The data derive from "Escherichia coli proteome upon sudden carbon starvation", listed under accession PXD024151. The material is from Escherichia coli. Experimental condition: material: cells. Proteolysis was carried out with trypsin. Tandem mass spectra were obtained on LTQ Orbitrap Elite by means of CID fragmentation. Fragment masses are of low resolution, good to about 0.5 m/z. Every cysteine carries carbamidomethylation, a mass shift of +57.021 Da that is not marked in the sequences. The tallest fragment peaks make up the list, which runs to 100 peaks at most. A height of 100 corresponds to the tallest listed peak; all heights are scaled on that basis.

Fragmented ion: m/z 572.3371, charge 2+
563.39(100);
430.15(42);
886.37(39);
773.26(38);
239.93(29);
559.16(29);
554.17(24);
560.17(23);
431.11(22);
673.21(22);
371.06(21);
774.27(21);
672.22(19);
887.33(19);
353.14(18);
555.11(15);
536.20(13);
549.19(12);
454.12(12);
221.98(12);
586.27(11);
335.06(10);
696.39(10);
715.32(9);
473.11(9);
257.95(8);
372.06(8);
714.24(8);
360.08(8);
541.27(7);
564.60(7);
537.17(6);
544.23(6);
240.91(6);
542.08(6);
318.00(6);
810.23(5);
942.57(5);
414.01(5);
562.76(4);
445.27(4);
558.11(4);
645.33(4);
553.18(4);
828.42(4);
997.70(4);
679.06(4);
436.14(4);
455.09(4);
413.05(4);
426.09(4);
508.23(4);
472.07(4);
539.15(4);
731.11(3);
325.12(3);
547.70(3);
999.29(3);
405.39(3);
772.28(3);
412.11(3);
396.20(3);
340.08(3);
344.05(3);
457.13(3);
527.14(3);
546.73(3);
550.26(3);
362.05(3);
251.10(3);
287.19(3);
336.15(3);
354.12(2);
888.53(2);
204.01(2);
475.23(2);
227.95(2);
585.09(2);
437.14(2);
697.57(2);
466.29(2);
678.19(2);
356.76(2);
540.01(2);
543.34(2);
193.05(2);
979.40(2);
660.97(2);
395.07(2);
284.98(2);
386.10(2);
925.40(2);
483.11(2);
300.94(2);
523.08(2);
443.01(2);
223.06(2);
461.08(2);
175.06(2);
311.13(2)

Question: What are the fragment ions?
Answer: [(430.15, "y4"), (559.16, "y5 +E"), (672.22, "y6 +I"), (773.26, "y7 +T"), (886.37, "y8 +L"), (257.95, "b2 +EK"), (371.06, "b3 +L"), (472.07, "b4 +T"), (714.24, "b6 +IE"), (412.11, "y4-H2O"), (413.05, "y4-NH3"), (239.93, "b2-H2O"), (353.14, "b3-H2O"), (454.12, "b4-H2O"), (979.40, "b9-H2O"), (563.39, "precursor-H2O++"), (774.27, "y7 iso1"), (887.33, "y8 iso1")]

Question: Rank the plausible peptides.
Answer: EKLTIEPSVK
Confidence: confident, 99%

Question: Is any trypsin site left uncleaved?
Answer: 1 altogether: after K2.

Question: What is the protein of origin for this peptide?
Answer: Chain length determinant protein (wzzB, P76372), residues 117 to 126.

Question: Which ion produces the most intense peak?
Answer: The peak at m/z 563.39 is precursor-H2O++: the whole peptide after loss of water.

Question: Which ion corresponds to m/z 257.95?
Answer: It is b2 at m/z 257.95: the first 2 residues (EK), charge 1+.